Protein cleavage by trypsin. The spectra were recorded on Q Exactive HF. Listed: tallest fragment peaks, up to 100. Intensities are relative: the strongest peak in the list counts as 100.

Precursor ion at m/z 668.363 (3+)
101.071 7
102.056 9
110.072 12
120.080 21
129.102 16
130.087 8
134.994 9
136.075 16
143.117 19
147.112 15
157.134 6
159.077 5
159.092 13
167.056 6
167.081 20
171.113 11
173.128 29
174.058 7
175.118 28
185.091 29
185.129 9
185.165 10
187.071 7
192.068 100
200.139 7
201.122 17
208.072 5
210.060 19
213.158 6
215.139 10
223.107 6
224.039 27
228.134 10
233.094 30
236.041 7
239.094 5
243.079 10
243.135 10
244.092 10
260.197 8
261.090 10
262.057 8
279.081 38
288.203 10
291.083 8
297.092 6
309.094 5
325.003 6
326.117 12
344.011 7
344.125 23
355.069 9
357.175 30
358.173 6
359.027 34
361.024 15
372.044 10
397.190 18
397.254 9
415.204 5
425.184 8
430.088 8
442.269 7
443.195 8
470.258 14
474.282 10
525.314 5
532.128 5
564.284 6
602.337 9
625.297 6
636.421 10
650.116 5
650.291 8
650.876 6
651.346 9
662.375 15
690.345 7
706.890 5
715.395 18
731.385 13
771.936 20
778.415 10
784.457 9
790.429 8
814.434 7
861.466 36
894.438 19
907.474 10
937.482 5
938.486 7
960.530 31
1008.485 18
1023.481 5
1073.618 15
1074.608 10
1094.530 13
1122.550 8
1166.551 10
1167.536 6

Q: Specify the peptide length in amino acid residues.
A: A total of 17 residues.

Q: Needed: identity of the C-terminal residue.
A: K, lysine.

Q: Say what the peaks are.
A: {"101.071": "imm(Q)", "102.056": "a1", "110.072": "imm(H)", "129.102": "y1-H2O", "130.087": "y1-NH3", "147.112": "y1", "233.094": "a2", "243.079": "b2-H2O", "260.197": "y2", "261.090": "b2", "344.125": "b3-H2O", "357.175": "internal-IEN", "397.254": "y3", "443.195": "b4-H2O", "470.258": "internal-IENL", "525.314": "y4", "650.876": "y11 2+", "662.375": "y5", "706.890": "y12-NH3 2+", "715.395": "y12 2+", "771.936": "y13 2+", "790.429": "y6", "861.466": "y7", "960.530": "y8", "1073.618": "y9"}

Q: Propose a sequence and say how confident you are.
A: EMTVIENLLVAQHQHLK (confidence 99%)

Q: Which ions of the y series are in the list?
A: y1, y2, y3, y4, y5, y6, y7, y8, y9, y11, y12 and y13.

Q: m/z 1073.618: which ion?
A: m/z 1073.618: y9, the last 9 residues (LVAQHQHLK), charge 1+.

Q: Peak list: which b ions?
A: b2.